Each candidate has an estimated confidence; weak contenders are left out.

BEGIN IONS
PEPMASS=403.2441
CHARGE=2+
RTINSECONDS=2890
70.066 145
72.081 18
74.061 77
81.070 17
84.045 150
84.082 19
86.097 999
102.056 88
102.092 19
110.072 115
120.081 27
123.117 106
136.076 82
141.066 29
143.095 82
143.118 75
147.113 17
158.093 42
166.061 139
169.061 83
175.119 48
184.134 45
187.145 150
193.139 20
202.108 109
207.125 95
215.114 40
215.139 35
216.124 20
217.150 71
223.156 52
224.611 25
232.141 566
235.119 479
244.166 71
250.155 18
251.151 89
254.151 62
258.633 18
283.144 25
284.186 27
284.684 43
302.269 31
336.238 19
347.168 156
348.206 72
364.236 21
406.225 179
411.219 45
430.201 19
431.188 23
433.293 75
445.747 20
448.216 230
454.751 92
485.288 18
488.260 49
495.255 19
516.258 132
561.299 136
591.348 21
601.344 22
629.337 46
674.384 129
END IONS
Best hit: TLVTFPK
Est. probability: 75%
Alternative assignments: none close
Observed mass: 804.474 Da
Fragment annotation: y1 = 147.11, y2 = 244.17, y5 = 591.35, b2 = 215.14, a1 = 74.06, a2 = 187.15, imm(P) = 70.07, imm(V) = 72.08, imm(K-NH3) = 84.08, imm(L/I) = 86.10, imm(F) = 120.08
Likely interfering peptide: EGLPHLITDGR (3+), giving y1 = 175.12, y2 = 232.14, y3 = 347.17, y4 = 448.22, y5 = 561.30, y6 = 674.38

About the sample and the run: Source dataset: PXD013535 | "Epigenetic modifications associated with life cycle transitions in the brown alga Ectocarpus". organism=Ectocarpus siliculosus. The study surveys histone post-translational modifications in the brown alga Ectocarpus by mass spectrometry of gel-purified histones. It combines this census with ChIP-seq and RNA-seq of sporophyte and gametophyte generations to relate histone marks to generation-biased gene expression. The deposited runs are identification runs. Digestion protease: trypsin. Run on Q Exactive HF-X, fragmented with HCD.